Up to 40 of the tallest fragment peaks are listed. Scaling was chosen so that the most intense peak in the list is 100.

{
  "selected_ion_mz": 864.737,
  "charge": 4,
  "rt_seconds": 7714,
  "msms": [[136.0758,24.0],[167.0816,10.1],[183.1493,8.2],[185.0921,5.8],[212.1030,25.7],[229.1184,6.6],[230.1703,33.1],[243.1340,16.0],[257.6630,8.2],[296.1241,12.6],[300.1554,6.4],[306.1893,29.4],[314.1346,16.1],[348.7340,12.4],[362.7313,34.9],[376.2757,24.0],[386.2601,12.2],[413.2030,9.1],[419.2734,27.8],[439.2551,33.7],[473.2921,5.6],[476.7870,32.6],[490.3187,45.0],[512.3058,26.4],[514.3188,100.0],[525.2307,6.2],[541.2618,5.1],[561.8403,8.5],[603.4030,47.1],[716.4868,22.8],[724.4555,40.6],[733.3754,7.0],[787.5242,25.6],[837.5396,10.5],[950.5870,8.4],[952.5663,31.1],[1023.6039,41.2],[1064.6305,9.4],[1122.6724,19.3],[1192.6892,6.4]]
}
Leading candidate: [TMT6plex]-GVQPLLDAVLEYLPNPSEVQNYAILNK[TMT6plex] (confidence 99%)
Elemental formula: C153[13C]8H257N35[15N]2O46
Calculated monoisotopic mass: 3454.9118 Da
Share of listed intensity explained: 77%
Bond coverage: 15 of 26
Organism: Homo sapiens
Precursor neutral mass: 3454.919 Da
Order not shown by the fragments: G1-V2, P4-L5, L10-V19
Identified fragments:
ion	m/z
immonium Y	136.0758
int(PS-H2O)	167.0816
int(PS)	185.0921
int(PN)	212.1030
int(LD)	229.1184
intact tag	230.1703
int(LE)	243.1340
int(PSE-H2O)	296.1241
int(LDA)	300.1554
int(PSE)	314.1346
y1	376.2757
b2	386.2601
int(PSEV)	413.2030
int(PLLD)	439.2551
y2-NH3	473.2921
y2	490.3187
b3	514.3188
int(PNPSE)	525.2307
int(PSEVQ)	541.2618
y3	603.4030
y4	716.4868
b5	724.4555
y5	787.5242
b6	837.5396
y6	950.5870
b7	952.5663
b8	1023.6039
y7	1064.6305
b9	1122.6724
y8	1192.6892

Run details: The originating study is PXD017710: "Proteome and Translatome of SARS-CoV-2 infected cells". The sample material stems from Homo sapiens. Sample conditions: run type: fraction series; material: cells; fraction: 7. The peptides result from digestion with trypsin. Setup: Q Exactive HF, HCD.